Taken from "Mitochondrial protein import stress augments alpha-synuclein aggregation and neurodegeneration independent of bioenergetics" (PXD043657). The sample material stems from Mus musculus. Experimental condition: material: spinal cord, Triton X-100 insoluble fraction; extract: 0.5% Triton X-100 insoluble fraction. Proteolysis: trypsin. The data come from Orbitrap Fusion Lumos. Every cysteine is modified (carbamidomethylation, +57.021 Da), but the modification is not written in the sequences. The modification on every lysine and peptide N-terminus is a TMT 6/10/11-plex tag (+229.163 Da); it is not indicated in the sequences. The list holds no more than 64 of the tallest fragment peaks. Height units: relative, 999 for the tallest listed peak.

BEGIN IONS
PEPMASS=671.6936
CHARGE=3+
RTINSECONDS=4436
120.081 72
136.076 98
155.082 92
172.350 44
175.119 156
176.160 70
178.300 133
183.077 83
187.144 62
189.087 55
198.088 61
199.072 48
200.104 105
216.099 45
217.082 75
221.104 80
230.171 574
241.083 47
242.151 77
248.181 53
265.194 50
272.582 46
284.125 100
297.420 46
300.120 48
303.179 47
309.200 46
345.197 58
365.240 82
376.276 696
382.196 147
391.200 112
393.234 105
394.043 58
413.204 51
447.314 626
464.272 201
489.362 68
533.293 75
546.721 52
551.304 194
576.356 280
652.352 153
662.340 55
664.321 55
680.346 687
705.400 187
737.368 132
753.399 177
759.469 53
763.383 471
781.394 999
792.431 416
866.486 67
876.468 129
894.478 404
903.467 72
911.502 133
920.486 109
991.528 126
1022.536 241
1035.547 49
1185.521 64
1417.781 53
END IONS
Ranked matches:
* YASETLQAQSEEAK: secure
Modifications: only the fixed ones
Molecular formula: C81[13C]8H143N19[15N]2O31
Calculated mass: 2012.0468 Da
Precursor mass error: +6.0 ppm
Source protein: Pre-mRNA-splicing factor ISY1 homolog (Isy1, Q69ZQ2)
Order not fixed by the main ion series: none
Ion assignments: imm(Y) = 136.076 | int. SE-CO = 189.087 | int. QS-H2O = 198.088 | int. SE-H2O = 199.072 | int. QA = 200.104 | int. QS = 216.099 | int. SE = 217.082 | cleaved tag = 230.171 | int. LQ = 242.151 | a1 = 365.240 | y1 = 376.276 | b1 = 393.234 | y2 = 447.314 | b2 = 464.272 | b3-H2O = 533.293 | b3 = 551.304 | y3 = 576.356 | a4 = 652.352 | b4-H2O = 662.340 | b4 = 680.346 | y4 = 705.400 | a5 = 753.399 | b5-H2O = 763.383 | b5 = 781.394 | y5 = 792.431 | a6 = 866.486 | b6-H2O = 876.468 | b6 = 894.478 | y6-NH3 = 903.467 | y6 = 920.486 | y7 = 991.528 | b7 = 1022.536